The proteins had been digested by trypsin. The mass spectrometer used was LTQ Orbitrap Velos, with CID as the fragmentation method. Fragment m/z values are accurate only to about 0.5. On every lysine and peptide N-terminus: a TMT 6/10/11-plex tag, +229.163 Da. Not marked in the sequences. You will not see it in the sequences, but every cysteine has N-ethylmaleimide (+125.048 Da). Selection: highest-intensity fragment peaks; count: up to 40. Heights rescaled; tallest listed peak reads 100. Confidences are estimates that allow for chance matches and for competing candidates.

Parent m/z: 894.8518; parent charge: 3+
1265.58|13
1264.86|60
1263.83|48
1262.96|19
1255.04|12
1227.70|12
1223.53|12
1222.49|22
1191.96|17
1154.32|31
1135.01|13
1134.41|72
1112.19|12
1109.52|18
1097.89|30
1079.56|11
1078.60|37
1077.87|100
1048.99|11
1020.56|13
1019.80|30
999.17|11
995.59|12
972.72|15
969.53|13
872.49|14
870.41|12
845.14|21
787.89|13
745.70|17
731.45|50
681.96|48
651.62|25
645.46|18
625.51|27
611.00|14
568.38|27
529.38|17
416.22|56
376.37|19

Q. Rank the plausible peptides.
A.
1. ADIPLMVIIGEQERNEGVIK, probability 99%

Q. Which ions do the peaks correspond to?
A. y17++ (1077.87), y18++ (1134.41), b2 (416.22), b19++ (1154.32), b18++ (1097.89), b16++ (1019.80), y9++ (651.62), y1 (376.37), y4 (645.46), b3 (529.38), y19++ (1191.96), y15++ (972.72), b7 (969.53), b6 or y6-H2O (870.41)

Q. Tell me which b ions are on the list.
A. b2, b3, b7, b16, b18 and b19.